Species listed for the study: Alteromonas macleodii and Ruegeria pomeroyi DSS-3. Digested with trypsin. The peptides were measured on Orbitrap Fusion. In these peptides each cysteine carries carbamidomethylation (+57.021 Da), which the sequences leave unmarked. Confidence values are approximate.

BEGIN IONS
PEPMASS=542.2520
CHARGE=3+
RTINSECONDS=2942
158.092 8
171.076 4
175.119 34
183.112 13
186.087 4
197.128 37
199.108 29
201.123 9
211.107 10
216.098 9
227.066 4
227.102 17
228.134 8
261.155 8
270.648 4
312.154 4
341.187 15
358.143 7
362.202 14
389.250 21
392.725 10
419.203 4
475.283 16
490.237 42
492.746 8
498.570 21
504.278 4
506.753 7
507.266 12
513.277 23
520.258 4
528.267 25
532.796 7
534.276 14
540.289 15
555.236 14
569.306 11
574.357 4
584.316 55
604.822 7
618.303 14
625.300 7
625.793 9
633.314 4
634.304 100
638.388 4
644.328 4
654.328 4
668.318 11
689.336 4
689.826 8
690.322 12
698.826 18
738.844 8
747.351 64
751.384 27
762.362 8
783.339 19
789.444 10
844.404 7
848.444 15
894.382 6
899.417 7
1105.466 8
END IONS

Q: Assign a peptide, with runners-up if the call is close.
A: MPEPDRHEEDLTR (0.99)

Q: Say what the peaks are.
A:
175.119  y1
389.250  y3
504.278  y4
633.314  y5
762.362  y6
899.417  y7
528.267  y8²⁺
634.304  y10²⁺
698.826  y11²⁺
747.351  y12²⁺
498.570  y12³⁺
358.143  b3
158.092  y1-NH3
625.300  y10-H2O²⁺
625.793  y10-NH3²⁺
689.826  y11-H2O²⁺
738.844  y12-NH3²⁺
690.322  y11-H2O²⁺+i
Apparently also in the isolation window: RLQDAPPPPNPGGGPR (3+, m/z 542.62): b4 513.277, y6 540.289, b5 584.316, y7 654.328, y8 751.384